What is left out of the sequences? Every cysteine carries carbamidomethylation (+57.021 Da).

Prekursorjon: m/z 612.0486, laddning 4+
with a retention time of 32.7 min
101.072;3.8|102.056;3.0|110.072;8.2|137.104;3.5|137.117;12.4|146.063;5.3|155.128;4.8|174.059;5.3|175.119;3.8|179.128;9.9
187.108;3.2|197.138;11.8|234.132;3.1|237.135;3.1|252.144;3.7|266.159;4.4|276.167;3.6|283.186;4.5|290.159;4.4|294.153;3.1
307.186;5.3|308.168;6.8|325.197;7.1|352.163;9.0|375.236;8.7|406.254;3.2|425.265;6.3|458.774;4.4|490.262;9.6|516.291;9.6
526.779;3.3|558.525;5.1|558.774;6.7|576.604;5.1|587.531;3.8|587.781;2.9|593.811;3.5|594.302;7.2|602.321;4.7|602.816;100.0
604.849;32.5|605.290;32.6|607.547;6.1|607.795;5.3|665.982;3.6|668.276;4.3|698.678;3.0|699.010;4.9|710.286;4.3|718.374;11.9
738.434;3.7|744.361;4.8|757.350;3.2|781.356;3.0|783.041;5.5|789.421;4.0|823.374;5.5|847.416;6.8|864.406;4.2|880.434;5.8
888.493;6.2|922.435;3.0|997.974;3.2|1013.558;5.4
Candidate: VDHVSNYRAPKDSEEIDDVTR
Confidence: confident, 99%
Next best: none found
Modifications: none | Intensity explained: 32% | Protein: RNA-binding motif protein, X-linked 2 (RBMX2, Q9Y388) | Protein's organism: Homo sapiens | Precursor neutral mass: 2444.165 Da | Stretches of unproven order: V1-D2, S5-E14
Labelled peaks: 102.056 = immonium E, 110.072 = immonium H, 175.119 = y1, 187.108 = a2, 276.167 = y2, 325.197 = internal RAP, 352.163 = b3, 375.236 = y3, 490.262 = y4, 558.525 = y19^4, 558.774 = y19^4 M+1, 576.604 = b15^3, 605.290 = y5, 607.547 = p-H2O^4, 607.795 = p-NH3^4, 698.678 = y18^3, 699.010 = y18^3 M+1, 718.374 = y6, 744.361 = y19^3, 847.416 = y7, 864.406 = b15^2, 997.974 = y17^2

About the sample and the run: The sample material stems from Homo sapiens. The sample: extract: whole proteome; method: triplex SILAC (light/medium/heavy), basic reversed-phase fractionation, Q Exactive; silac mix: light DMSO, medium lenalidomide 1 uM, heavy lenalidomide 10 uM; fraction: 12. Proteolysis: trypsin. The peptide ions were fragmented by HCD.